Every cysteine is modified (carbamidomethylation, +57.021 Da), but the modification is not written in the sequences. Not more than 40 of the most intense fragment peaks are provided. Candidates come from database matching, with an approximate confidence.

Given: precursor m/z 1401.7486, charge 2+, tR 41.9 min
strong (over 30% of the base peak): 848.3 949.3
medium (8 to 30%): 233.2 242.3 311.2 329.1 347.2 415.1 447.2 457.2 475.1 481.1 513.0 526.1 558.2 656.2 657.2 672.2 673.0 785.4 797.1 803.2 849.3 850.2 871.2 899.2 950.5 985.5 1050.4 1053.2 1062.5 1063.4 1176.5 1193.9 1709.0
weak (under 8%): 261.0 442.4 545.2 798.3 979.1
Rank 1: IQSIVDFIENGPENALLTPYIQSLK, fairly high, 90%
Modified residues: none
Molecular formula: C128H204N30O40
Error: -0.9 ppm
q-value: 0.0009
Protein: Eukaryotic translation initiation factor 3 subunit A (eIF3a, Q9VN25)
Species: Drosophila melanogaster
Observed mass: 2801.483 Da
Fragment ions: 848.3 (y7+); 949.3 (y8+); 475.1 (y4+); 656.2 (b6+); 849.3 (y7+ isotope); 950.5 (y8+ isotope); 347.2 (y3+); 329.1 (b3+); 1062.5 (y9+); 311.2 (b3-H2O+); 899.2 (b8-NH3+); 457.2 (y4-H2O+); 803.2 (b7+)

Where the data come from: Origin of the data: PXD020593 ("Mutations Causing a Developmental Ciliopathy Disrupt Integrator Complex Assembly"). Species in the dataset: Drosophila melanogaster and Homo sapiens. The proteins were cleaved with trypsin. Source instrument: Orbitrap Fusion. Fragment tolerance: 0.5 m/z.